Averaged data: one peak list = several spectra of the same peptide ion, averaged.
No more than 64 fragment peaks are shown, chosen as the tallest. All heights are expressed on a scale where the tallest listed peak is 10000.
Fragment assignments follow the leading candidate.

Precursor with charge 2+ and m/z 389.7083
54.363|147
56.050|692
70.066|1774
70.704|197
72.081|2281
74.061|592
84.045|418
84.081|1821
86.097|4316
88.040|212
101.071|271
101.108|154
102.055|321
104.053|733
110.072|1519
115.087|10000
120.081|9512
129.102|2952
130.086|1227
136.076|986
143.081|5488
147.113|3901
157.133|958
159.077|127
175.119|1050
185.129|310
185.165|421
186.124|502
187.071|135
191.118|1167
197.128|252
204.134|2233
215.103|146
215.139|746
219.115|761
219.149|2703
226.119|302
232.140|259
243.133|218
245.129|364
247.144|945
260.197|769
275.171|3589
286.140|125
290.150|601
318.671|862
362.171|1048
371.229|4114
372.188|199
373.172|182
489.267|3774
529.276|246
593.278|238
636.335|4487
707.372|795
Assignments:
y1 +K	147.113
y2 +G	204.134
y3 +A	275.171
y5 +VD	489.267
y6 +F	636.335
y6(2+)	318.671
y7 +A	707.372
b2 +AA	143.081
b3 +F	290.150
y1-H2O	129.102
y1-NH3	130.086
y2-H2O	186.124
y4-H2O	372.188
y4-NH3	373.172
a2	115.087
int. DA-CO	159.077
int. DA	187.071
int. AF-CO	191.118
int. VD	215.103
int. AF	219.115
int. FV-CO	219.149
int. FV	247.144
int. VDA	286.140
int. FVD	362.171
immonium V	72.081
immonium K-NH3	84.081
immonium D	88.040
immonium K	101.108
immonium F	120.081
Top candidate: AAFVDAGK, high
Elemental formula: C35H55N9O11

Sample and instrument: In terms of species, the sample is from Escherichia coli. The fragmentation method was HCD.